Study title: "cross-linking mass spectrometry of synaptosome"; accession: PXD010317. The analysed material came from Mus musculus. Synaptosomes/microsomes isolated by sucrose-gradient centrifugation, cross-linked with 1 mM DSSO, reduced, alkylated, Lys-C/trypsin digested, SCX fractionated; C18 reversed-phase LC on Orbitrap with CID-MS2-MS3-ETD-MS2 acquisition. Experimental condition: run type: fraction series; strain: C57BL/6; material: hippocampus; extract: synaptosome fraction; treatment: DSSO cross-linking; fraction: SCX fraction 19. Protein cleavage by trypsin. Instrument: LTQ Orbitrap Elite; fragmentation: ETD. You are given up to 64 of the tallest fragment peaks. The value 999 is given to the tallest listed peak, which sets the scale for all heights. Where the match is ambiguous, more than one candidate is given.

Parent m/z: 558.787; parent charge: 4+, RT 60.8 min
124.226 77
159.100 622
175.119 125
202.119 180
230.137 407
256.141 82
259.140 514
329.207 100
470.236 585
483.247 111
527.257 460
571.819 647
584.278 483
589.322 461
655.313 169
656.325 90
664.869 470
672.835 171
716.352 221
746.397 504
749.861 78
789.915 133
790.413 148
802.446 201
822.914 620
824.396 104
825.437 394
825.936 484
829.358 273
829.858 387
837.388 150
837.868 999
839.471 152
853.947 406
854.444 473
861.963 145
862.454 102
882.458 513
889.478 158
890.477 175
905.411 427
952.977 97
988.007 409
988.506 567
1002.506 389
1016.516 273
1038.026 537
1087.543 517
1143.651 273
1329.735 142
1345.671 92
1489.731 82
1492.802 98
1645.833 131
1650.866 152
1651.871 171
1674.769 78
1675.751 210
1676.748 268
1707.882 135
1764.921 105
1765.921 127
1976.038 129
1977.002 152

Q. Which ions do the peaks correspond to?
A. 175.119 (y1), 159.100 (z1), 230.137 (z2), 329.207 (z3), 589.322 (z5), 802.446 (z7), 889.478 (z8), 571.819 (z10²⁺), 664.869 (z12²⁺), 746.397 (z13²⁺), 789.915 (z14²⁺), 825.437 (z15²⁺), 853.947 (z16²⁺), 882.458 (z17²⁺), 988.007 (z20²⁺), 1016.516 (z21²⁺), 202.119 (c2), 259.140 (c3), 470.236 (c6), 527.257 (c7), 584.278 (c8), 655.313 (c9), 905.411 (c11), 672.835 (c15²⁺), 716.352 (c16²⁺), 822.914 (c18²⁺), 952.977 (c20²⁺), 1002.506 (c21²⁺), 1038.026 (c22²⁺), 1329.735 (z12+H), 1492.802 (z13+H), 1650.866 (z15+H), 1764.921 (z17+H), 790.413 (z14²⁺ 13C), 825.936 (z15²⁺ 13C), 854.444 (z16²⁺ 13C), 890.477 (z8 13C), 988.506 (z20²⁺ 13C), 1651.871 (z15+H 13C), 1765.921 (z17+H 13C)

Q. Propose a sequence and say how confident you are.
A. {"SPGGPGGGASYSVRPSGRYPVAR": "very high"}

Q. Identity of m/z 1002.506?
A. m/z 1002.506: c21²⁺, the first 21 residues (SPGGPGGGASYSVRPSGRYPV), charge 2+.

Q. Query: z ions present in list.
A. z1, z2, z3, z5, z7, z8, z10, z12, z13, z14, z15, z16, z17, z20 and z21.

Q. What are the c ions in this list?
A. c2, c3, c6, c7, c8, c9, c11, c15, c16, c18, c20, c21 and c22.